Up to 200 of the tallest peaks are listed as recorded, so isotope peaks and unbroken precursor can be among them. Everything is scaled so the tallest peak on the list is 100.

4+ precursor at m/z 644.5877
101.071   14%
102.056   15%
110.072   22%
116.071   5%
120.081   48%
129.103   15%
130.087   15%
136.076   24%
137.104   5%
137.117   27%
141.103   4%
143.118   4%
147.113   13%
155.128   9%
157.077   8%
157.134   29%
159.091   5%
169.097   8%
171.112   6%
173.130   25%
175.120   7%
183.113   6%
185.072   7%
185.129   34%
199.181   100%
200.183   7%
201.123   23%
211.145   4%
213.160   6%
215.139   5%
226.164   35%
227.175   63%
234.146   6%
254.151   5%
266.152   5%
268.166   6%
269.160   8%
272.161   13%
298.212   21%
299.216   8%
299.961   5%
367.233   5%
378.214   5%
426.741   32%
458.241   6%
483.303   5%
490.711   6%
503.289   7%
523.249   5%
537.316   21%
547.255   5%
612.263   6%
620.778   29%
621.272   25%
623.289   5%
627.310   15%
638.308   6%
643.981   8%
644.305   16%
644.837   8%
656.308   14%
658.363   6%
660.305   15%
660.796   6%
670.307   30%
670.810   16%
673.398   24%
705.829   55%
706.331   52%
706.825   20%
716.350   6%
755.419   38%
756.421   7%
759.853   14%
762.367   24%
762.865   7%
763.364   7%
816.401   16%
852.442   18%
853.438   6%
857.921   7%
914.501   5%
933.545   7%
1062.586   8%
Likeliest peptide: GDLSGHFEHLM[Oxidation]VALVTPPAVFDAK[Label:13C(6)15N(2)] [0.90]
Modifications: oxidation on M11 and a heavy SILAC label on K24 | Molecular formula: C111[13C]6H179N27[15N]2O34S | Error: +7.2 ppm | Share of listed intensity explained: 37% | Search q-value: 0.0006 | Source protein: Annexin A3 (ANXA3, P12429) | Protein positions: 74-97 | Observed mass: 2574.322 Da
Identified fragments: 705.829 b13^2, 706.331 b13^2 M+1, 120.081 imm. F, 755.419 y7, 226.164 y2, 426.741 y8^2, 670.307 b12^2, 620.778 b11^2, 137.117 y1-H2O, 762.367 b14^2, 110.072 imm. H, 670.810 b12^2 M+1, 102.056 imm. E, 155.128 y1, 762.865 b14^2 M+1, 763.364 b14^2 M+2, 756.421 y7 M+1, 658.363 y6, 268.166 internal-PAV, 490.711 b9^2, 547.255 b10^2, 378.214 y7^2, 266.152 internal-PPA

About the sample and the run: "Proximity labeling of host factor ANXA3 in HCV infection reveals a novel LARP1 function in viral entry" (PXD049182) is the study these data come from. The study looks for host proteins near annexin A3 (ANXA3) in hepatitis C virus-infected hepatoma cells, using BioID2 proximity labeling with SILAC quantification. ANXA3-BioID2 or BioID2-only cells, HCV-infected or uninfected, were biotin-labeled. Conditions of this sample: organism: Homo sapiens; hepatitis C virus; strain: Huh7.5; material: cell lysate streptavidin pull-down; extract: biotinylated proteins, streptavidin enrichment, in-gel trypsin digest. The protein sample was treated with trypsin for digestion. These are HCD spectra acquired on Q Exactive.